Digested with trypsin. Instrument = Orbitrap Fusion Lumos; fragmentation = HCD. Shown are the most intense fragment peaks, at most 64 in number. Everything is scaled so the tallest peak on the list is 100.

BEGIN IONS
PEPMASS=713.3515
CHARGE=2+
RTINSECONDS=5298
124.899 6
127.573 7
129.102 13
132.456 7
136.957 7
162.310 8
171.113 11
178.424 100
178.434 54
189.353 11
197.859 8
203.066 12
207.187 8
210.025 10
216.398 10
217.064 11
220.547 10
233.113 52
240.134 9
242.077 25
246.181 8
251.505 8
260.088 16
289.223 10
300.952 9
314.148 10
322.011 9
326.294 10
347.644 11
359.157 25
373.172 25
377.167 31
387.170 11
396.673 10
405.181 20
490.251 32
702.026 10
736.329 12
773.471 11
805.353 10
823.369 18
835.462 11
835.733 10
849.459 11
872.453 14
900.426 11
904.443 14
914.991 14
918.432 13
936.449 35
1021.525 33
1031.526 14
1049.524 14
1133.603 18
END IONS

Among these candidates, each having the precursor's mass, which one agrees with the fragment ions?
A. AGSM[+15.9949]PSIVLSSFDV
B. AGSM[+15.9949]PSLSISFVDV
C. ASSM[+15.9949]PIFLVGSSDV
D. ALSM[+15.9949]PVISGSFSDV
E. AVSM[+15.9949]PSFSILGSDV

AVSM[+15.9949]PSFSILGSDV (E).

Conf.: confident
Fragment matches: 233.113 -> y2 +DV, 377.167 -> y4 +GS, 490.251 -> y5 +L, 1021.525 -> y10, 171.113 -> b2 +AV, 405.181 -> b4 +SM[+15.9949], 736.329 -> b7 +PSF, 823.369 -> b8 +S, 936.449 -> b9 +I, 359.157 -> y4-18, 240.134 -> b3-18, 387.170 -> b4-18, 805.353 -> b8-18, 872.453 -> b9-64, 918.432 -> b9-18, 1031.526 -> b10-18, 242.077 -> GSD-18 internal, 260.088 -> GSD internal, 373.172 -> LGSD internal